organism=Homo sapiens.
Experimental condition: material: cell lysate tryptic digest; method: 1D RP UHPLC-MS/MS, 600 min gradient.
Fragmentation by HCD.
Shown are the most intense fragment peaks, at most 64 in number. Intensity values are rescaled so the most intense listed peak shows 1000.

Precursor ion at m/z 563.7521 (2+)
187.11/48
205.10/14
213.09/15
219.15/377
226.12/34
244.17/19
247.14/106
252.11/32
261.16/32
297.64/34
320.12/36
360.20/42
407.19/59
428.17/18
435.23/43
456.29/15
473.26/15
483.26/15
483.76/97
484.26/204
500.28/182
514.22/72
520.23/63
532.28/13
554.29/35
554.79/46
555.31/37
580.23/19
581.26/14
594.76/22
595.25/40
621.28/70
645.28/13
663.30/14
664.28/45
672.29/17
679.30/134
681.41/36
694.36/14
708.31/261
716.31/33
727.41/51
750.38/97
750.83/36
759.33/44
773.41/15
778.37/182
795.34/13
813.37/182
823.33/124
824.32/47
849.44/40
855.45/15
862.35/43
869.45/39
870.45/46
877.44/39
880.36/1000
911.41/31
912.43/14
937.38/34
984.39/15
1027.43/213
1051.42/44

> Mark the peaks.
360.20 y3 +GQR
520.23 y4 +C[Carbamidomethyl]
621.28 y5 +T
708.31 y6 +S
823.33 y7 +D
880.36 y8 +G
1027.43 y9 +F
514.22 y9²⁺
247.14 b2 +VF
824.32 b8
862.35 y8-H2O
219.15 a2
205.10 int FG
320.12 int FGD

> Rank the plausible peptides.
VFGDSTC[Carbamidomethyl]GQR - 99%

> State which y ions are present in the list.
y3, y4, y5, y6, y7, y8 and y9.

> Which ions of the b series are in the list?
b2 and b8.

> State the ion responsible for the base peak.
The ion observed at m/z 880.36 is y8. It represents the last 8 residues (GDSTCGQR), charge 1+.